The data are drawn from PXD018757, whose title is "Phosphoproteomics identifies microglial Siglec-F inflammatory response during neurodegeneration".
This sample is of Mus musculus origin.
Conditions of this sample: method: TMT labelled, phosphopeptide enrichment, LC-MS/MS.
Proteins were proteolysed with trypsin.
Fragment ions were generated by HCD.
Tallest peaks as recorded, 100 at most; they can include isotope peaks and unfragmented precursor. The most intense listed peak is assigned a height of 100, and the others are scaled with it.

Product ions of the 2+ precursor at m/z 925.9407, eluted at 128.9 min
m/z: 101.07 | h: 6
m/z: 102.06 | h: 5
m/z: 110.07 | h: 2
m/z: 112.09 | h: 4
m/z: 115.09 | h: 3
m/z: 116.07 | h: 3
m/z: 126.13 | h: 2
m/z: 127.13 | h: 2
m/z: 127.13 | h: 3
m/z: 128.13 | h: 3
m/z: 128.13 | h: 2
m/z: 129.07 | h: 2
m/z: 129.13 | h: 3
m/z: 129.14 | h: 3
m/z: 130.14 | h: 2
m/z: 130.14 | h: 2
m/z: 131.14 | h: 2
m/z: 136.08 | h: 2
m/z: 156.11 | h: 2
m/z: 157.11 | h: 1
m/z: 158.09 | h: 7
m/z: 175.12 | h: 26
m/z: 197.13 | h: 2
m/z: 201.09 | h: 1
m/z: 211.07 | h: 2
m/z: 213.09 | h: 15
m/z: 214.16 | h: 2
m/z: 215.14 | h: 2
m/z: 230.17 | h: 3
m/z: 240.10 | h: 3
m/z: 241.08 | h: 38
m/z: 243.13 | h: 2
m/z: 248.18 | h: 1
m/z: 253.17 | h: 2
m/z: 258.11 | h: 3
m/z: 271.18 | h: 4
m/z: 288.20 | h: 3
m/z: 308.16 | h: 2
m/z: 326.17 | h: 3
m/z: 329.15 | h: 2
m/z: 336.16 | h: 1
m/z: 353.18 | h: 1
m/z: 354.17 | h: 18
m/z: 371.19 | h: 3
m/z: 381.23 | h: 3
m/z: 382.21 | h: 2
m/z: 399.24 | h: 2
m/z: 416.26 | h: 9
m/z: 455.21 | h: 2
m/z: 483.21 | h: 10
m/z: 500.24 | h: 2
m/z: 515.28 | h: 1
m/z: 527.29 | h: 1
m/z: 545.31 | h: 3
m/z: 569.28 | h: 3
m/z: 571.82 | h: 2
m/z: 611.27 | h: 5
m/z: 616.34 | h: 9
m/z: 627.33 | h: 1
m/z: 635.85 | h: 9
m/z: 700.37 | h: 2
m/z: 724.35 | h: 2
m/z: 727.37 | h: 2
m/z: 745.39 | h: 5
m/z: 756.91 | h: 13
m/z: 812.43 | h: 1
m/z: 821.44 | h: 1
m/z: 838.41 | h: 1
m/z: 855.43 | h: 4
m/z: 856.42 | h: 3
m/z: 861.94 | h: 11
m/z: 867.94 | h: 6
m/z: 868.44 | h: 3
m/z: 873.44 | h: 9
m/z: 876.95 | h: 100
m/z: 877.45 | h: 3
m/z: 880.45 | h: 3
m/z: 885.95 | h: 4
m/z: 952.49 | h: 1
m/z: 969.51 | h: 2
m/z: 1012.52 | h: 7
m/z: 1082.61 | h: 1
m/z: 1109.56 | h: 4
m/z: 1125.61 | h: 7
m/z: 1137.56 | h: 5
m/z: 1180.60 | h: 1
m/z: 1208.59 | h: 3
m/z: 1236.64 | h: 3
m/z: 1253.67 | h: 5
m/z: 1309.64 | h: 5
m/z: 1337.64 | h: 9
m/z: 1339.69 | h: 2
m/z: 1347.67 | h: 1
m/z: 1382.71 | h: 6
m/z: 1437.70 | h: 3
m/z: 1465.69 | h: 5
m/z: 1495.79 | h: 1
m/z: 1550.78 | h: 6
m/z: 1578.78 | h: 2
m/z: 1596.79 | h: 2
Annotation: y1 +R = 175.12 | y2 +L = 288.20 | y3 +Q = 416.26 | y4 +E = 545.31 | y5 +A = 616.34 | y6 +E = 745.39 | y7 +Q = 873.44 | y8++ +R = 515.28 | y9++ +L = 571.82 | y10++ +Q = 635.85 | y11++ +E = 700.37 | y12++ +L = 756.91 | y13++ +E = 821.44 | y1-H2O = 157.11 | y1-NH3 = 158.09 | y2-NH3 = 271.18 | y3-NH3 = 399.24 | y4-H2O = 527.29 | y6-H2O = 727.37 | y7-H2O = 855.43 | y7-NH3 = 856.42 | y8-NH3 = 1012.52 | y9-NH3 = 1125.61 | y10-NH3 = 1253.67 | y10-NH3++ = 627.33 | y11-NH3 = 1382.71 | y12-NH3 = 1495.79 | y13-H2O++ = 812.43 | b2-H3PO4 = 241.08 | b3-H3PO4 = 354.17 | b4-H3PO4 = 483.21 | b5-H3PO4 = 611.27 | b6-H3PO4 = 724.35 | b7-H3PO4 = 880.45 | b9-H3PO4 = 1137.56 | b9-H3PO4++ = 569.28 | b10-H3PO4 = 1208.59 | b11-H3PO4 = 1337.64 | b12-H3PO4 = 1465.69 | b13-H3PO4 = 1578.78 | p-H3PO4++ = 876.95 | int EA = 201.09 | int EL-CO = 215.14 | int EQ-H2O = 240.10 | int EL = 243.13 | int EQ = 258.11 | int QEA = 329.15 | int LEQ-H2O = 353.18 | int LEQ = 371.19 | int ELEQ = 500.24 | immonium Q = 101.07 | immonium E = 102.06 | immonium R-NH3 = 112.09 | reporter ion = 126.13 | reporter ion = 127.13 | reporter ion = 127.13 | reporter ion = 128.13 | reporter ion = 128.13 | reporter ion = 129.13 | reporter ion = 129.14 | reporter ion = 130.14 | reporter ion = 130.14 | reporter ion = 131.14 | p-H3PO4++ isotope = 877.45
Proposed peptides:
1) [+42.0106]-S[+79.9663]ELEQLRQEAEQLR, near certain, 99%
Modified residues: acetylation on the N-terminus and phosphorylation on S1 | Molecular formula: C73H124N23O31P | Monoisotopic mass: 1849.8571 Da | Precursor error: +5.3 ppm | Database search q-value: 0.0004 | Order not fixed by the main ion series: none